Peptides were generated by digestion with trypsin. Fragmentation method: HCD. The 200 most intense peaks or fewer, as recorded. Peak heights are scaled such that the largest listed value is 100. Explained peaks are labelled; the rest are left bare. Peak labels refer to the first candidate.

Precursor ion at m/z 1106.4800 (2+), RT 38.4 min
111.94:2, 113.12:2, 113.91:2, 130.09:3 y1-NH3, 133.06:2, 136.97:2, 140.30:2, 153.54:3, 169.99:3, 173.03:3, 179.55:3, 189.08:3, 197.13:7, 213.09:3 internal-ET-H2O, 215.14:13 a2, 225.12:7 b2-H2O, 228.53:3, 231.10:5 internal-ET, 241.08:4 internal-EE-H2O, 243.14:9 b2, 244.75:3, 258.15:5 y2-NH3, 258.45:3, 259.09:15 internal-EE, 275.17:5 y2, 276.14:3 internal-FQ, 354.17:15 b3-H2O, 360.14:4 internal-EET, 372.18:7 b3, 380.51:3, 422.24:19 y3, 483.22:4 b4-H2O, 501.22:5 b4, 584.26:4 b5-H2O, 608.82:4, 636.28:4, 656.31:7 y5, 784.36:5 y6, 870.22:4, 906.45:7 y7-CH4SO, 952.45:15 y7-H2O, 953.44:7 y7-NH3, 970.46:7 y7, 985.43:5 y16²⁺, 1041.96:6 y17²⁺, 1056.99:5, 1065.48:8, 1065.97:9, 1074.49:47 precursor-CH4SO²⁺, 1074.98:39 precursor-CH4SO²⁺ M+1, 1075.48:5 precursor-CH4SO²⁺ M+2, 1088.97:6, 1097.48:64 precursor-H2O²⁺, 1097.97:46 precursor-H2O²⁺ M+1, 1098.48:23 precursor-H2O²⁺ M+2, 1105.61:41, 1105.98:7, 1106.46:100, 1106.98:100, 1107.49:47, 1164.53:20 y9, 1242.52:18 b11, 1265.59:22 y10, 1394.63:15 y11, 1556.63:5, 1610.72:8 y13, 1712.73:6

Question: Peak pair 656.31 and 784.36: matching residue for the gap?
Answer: The residue matching the gap of 128.05 is glutamine (Q), residue mass 128.06.

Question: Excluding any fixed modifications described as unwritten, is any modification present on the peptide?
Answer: Yes: oxidation on M15.

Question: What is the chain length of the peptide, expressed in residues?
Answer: Its length is 18 residues.

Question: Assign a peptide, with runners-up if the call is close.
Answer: ELEETSEETGHWQSM(ox)FQK - 0.99

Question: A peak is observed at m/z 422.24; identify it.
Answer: It is y3 at m/z 422.24: the last 3 residues (FQK), charge 1+.

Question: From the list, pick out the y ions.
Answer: y2, y3, y5, y6, y7, y9, y10, y11, y13, y16 and y17.

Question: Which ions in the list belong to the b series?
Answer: b2, b3, b4 and b11.